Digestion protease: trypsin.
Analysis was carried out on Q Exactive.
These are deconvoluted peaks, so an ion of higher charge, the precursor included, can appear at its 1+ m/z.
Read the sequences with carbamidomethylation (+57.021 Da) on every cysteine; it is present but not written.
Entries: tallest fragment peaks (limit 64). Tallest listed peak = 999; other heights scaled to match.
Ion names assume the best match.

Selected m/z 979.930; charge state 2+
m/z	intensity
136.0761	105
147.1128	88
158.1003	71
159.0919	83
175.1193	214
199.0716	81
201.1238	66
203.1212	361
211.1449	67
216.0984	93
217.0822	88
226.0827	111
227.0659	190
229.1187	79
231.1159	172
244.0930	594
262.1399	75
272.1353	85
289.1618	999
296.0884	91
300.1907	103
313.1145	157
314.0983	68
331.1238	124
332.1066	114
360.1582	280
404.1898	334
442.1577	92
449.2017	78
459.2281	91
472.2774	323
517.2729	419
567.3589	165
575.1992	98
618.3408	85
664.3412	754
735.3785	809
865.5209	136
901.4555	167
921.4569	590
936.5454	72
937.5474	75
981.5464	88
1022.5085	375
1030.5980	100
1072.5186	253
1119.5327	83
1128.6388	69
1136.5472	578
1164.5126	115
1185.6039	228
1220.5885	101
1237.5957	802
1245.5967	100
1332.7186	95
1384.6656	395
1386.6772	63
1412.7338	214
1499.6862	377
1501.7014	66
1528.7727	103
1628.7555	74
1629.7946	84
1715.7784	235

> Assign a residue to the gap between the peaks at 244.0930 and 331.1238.
The separation is 87.0308, consistent with serine (S) at residue mass 87.0320.

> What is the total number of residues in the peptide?
16 residues long.

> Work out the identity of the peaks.
ion	m/z
immonium W	159.09
y1	175.12
int SE-H2O	199.07
int LD-CO	201.12
a2	216.10
int SE	217.08
b2-H2O	226.08
b2-NH3	227.07
int LD	229.12
b2	244.09
y2-NH3	272.14
y2	289.16
b3-H2O	313.11
b3-NH3	314.10
b3	331.12
int SED	332.11
y3	404.19
b4-H2O	442.16
y4	517.27
b5	575.20
y5	664.34
y6	735.38
y7	921.46
y8	1022.51
y9	1136.55
y10	1237.60
y11	1384.67
y12	1499.69
y14	1715.78

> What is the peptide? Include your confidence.
- DQSEDFTNTWAFLDNR [0.99]

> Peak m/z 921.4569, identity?
At m/z 921.4569 the ion is y7, which denotes the last 7 residues (WAFLDNR), charge 1+.

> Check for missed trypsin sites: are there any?
Count: 0.

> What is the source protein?
Ubiquinone biosynthesis protein (NEMVEDRAFT_v1g193777, A7SUS2), residues 249 to 264.